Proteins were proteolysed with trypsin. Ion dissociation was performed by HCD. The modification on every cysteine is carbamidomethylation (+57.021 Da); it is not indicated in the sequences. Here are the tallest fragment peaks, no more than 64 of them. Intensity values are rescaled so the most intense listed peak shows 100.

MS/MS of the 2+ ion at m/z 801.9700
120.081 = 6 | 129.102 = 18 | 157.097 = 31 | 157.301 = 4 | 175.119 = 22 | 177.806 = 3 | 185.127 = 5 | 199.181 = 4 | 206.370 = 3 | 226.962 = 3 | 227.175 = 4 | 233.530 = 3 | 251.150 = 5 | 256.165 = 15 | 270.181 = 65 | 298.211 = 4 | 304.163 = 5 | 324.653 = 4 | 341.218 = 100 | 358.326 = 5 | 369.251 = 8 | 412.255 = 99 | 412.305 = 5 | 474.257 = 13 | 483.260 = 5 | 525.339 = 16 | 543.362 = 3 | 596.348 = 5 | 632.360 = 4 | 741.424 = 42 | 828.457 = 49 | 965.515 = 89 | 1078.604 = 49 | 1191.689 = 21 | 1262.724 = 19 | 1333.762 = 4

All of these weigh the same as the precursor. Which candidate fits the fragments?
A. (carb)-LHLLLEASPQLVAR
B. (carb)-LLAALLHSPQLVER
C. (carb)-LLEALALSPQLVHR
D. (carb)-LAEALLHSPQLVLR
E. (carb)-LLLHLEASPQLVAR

B fits best. b and y ion matches: 2 for A, 16 for B, 4 for C, 2 for D and 4 for E.

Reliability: 99%
Ions assigned: 129.102 is a1 | 157.097 is b1 | 175.119 is y1 | 185.127 is int(LA) | 199.181 is int(LL-CO) | 227.175 is int(LL) | 251.150 is int(LH) | 256.165 is int(LAA) | 270.181 is b2 | 298.211 is int(ALL) | 304.163 is y2 | 341.218 is b3 | 369.251 is int(LAAL) | 412.255 is b4 | 474.257 is y8-H2O++ | 483.260 is y8++ | 525.339 is b5 | 596.348 is y10++ | 741.424 is y6 | 828.457 is y7 | 965.515 is y8 | 1078.604 is y9 | 1191.689 is y10 | 1262.724 is y11 | 1333.762 is y12